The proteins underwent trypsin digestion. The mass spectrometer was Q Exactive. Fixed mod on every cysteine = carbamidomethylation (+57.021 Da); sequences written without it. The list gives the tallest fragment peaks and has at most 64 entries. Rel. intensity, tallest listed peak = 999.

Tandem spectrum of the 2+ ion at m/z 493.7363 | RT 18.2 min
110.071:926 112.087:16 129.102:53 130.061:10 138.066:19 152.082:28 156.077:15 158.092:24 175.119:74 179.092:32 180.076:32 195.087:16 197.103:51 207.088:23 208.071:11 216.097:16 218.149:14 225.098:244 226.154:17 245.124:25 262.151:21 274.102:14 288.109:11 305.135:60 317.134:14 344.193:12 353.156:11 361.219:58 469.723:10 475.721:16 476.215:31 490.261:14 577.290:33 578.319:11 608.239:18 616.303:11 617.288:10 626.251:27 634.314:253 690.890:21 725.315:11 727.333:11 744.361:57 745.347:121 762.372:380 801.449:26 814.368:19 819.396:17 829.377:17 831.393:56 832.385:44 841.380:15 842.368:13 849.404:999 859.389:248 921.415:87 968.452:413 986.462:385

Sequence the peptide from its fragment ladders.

Taking the precursor at m/z 493.7363 with its charge of 2+, we get a neutral mass of 985.458 Da.

The y ions, taken from the C-terminus, build up from water plus a proton (19.018):
y1 175.119: +156.101 = R
y2 262.151: +87.032 = S
y3 361.219: +99.068 = V
y4 490.261: +129.042 = E
y5 577.290: +87.029 = S
y6 634.314: +57.024 = G
y7 762.372: +128.058 = Q
y8 849.404: +87.032 = S
Last y ion to whole peptide (MH+): 137.06 = H

Reading from the N-terminal end, the b series starts at a proton (1.007):
b2 225.098: +224.091 = perhaps H + S (order unknown)
b3 353.156: +128.058 = Q
b? 626.251: +273.095 = perhaps C(+57.02) + L/I, or S + W (order unknown)
b? 725.315: +99.064 = V
Delta mass, final b ion to full peptide (MH+ minus water): 243.14 = perhaps D + K, or R + S (order unknown)

HSQGSEVSR, calculated mass 985.458 Da, is the peptide that was matched.

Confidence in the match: high
Identified fragments:
immonium H: 110.07
immonium R-NH3: 112.09
y1-NH3+: 158.09
y1+: 175.12
a2+: 197.10
b2-H2O+: 207.09
internal SQ: 216.10
b2+: 225.10
y2-NH3+: 245.12
y2+: 262.15
internal GSE: 274.10
y3-NH3+: 344.19
b3+: 353.16
y3+: 361.22
y4+: 490.26
y5+: 577.29
b6-H2O+: 608.24
y6-H2O+: 616.30
y6-NH3+: 617.29
b6+: 626.25
y6+: 634.31
b7+: 725.32
y7-H2O+: 744.36
y7-NH3+: 745.35
y7+: 762.37
y8-H2O+: 831.39
y8-NH3+: 832.39
y8+: 849.40
precursor+: 986.46